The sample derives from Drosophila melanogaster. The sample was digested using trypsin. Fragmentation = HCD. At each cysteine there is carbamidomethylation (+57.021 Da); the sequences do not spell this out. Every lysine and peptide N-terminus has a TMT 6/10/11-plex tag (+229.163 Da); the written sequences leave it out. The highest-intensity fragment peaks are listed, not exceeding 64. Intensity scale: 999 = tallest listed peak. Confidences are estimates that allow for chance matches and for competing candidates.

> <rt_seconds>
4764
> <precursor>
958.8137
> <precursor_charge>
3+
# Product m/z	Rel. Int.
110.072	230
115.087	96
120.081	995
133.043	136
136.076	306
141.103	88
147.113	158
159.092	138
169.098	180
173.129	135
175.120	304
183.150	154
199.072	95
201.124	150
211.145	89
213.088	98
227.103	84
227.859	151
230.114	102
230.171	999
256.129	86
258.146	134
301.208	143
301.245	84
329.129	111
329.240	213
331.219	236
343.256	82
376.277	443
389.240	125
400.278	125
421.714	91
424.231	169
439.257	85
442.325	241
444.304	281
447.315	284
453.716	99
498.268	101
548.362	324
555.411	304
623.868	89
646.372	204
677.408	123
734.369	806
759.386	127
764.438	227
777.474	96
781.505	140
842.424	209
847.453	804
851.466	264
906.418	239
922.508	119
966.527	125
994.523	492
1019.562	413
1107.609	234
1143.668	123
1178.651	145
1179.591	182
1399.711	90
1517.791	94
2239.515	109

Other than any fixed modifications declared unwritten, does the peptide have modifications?
No, none.

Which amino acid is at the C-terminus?
Lysine, K.

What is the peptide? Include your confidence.
1. GNFGEIFLASDDTVCPASSETAK (99%)

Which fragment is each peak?
120.081,imm F
133.043,imm C(cam)
141.103,int. PA-CO
169.098,int. PA
173.129,int. TV-CO
201.124,int. TV
230.171,whole tag
256.129,int. PAS
329.129,int. CPA
376.277,y1
447.315,y2
548.362,y3
677.408,y4
734.369,b5
764.438,y5
847.453,b6
851.466,y6
922.508,y7
966.527,a7
994.523,b7
1019.562,y8
1107.609,b8
1178.651,b9
1179.591,y9

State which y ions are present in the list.
y1, y2, y3, y4, y5, y6, y7, y8 and y9.

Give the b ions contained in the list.
b5, b6, b7, b8 and b9.